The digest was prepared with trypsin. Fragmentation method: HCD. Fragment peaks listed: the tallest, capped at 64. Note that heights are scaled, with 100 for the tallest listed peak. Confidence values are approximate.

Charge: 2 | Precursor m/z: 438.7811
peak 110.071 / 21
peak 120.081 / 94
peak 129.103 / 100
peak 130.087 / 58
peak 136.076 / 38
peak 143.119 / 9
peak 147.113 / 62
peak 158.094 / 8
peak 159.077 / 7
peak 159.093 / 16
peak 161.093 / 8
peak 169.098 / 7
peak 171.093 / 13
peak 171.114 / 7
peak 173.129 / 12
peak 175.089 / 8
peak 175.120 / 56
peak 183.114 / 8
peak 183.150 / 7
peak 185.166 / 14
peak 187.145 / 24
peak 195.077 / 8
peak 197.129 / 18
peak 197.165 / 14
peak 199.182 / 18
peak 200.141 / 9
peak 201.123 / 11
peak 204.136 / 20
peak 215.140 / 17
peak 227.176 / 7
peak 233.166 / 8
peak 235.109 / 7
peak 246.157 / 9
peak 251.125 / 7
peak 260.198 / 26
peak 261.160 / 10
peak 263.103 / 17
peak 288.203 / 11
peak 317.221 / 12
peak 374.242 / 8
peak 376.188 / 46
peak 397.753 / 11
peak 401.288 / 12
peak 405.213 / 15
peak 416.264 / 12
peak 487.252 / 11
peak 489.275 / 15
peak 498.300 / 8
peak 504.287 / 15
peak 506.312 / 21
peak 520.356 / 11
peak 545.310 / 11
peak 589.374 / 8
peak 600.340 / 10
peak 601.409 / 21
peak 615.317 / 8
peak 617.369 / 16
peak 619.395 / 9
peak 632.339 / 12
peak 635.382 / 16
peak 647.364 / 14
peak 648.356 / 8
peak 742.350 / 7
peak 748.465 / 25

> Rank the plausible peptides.
KLDFLIK
Est. probability: 0.90
Next best: KIDIFLK (confidence 0.10)
The fragments do not clearly separate these candidates.

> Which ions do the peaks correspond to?
129.103 is y1-18, 120.081 is Imm-F, 147.113 is y1, 130.087 is y1-17, 376.188 is int(LDF), 260.198 is y2, 748.465 is y6, 617.369 is b5, 635.382 is y5, 504.287 is b4, 489.275 is int(LDFL), 520.356 is y4, 600.340 is b5-17, 589.374 is a5

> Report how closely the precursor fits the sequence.
Theoretical m/z 438.7813; mass error -0.4 ppm.

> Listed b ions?
b4 and b5.